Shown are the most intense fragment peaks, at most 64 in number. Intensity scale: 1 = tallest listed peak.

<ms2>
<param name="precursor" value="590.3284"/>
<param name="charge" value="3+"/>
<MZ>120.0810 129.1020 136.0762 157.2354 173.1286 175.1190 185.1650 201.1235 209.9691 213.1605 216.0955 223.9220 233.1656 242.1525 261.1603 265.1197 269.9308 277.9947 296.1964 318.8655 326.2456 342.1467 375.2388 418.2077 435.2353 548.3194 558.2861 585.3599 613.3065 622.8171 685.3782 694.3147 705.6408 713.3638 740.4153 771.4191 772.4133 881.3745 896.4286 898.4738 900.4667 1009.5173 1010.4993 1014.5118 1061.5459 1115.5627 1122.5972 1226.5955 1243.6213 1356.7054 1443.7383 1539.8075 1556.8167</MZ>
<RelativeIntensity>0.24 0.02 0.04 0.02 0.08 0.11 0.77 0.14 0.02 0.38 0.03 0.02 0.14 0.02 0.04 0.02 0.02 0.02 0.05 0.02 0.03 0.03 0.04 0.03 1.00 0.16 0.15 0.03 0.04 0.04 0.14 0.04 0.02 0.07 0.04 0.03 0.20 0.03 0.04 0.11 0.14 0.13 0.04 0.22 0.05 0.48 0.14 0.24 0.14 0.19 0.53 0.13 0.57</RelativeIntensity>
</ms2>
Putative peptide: VILSLQTNQSHIPYR
Probability correct: 0.99
Modified residues: none | Molecular formula: C79H129N23O23 | Intensity explained: 80% | Bonds covered: 12 of 14 | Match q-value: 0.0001
Annotated peaks:
| m/z | ion |
|---|---|
| 175.1190 | y1 |
| 435.2353 | y3 |
| 548.3194 | y4 |
| 685.3782 | y5 |
| 772.4133 | y6 |
| 900.4667 | y7 |
| 1014.5118 | y8 |
| 1115.5627 | y9 |
| 558.2861 | y9++ |
| 1243.6213 | y10 |
| 1356.7054 | y11 |
| 1443.7383 | y12 |
| 1556.8167 | y13 |
| 213.1605 | b2 |
| 326.2456 | b3 |
| 418.2077 | y3-NH3 |
| 1226.5955 | y10-NH3 |
| 613.3065 | y10-H2O++ |
| 713.3638 | y12-H2O++ |
| 1539.8075 | y13-NH3 |
| 185.1650 | a2 |
| 173.1286 | internal LS-CO |
| 201.1235 | internal LS |
| 242.1525 | internal LQ |
| 136.0762 | imm. Y |

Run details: The study covers Spodoptera frugiperda and Trichoplusia ni. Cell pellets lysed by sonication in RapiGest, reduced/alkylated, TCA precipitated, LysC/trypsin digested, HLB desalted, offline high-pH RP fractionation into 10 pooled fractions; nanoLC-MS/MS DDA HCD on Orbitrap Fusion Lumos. The sample: strain: High Five; material: cells; extract: tryptic peptides, high pH reversed-phase prefractionated; method: MaxQuant Andromeda peak list, HCD FTMS. Proteins were digested with trypsin. Processing: isotope clusters collapsed and converted to charge 1; other peaks left as measured.